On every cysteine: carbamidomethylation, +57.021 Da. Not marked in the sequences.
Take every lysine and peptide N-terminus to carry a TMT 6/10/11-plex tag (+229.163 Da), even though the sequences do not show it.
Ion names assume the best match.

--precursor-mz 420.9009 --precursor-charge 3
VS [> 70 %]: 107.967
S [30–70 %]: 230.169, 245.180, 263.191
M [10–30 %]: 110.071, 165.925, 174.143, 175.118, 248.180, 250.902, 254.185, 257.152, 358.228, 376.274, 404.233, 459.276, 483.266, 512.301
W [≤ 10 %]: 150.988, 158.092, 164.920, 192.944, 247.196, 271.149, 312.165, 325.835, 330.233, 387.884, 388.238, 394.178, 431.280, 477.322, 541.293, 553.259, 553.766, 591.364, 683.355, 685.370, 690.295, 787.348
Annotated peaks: y_1 +K (376.274); y_2 +T (477.322); y_3 +N (591.364); b_2 +SS (404.233); b_3 +H (541.293); b_3^2+ (271.149); imm. H (110.071); whole tag (230.169)
First choice: SSHENTK
Confidence: high
Other possibilities: none
Error: -5.3 ppm | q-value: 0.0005 | Protein match: Zinc finger protein 280C (Znf280c, Q6P3Y5) | Species: Mus musculus | Measured neutral mass: 1259.681 Da | Order not shown by the fragments: S1-S2

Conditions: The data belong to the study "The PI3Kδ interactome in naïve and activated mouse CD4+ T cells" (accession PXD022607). Origin (species): Mus musculus. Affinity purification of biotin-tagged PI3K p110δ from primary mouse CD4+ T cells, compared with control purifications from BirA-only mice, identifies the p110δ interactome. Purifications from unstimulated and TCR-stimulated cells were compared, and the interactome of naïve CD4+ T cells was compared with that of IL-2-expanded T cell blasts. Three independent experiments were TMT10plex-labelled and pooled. Sample details: material: CD4+ T cell blasts; extract: streptavidin affinity purification; mixed: p110δ-AviTag vs control pull-down, unstimulated vs TCR-stimulated. The proteins were cleaved with trypsin. Fragmentation: HCD; instrument: Q Exactive Plus.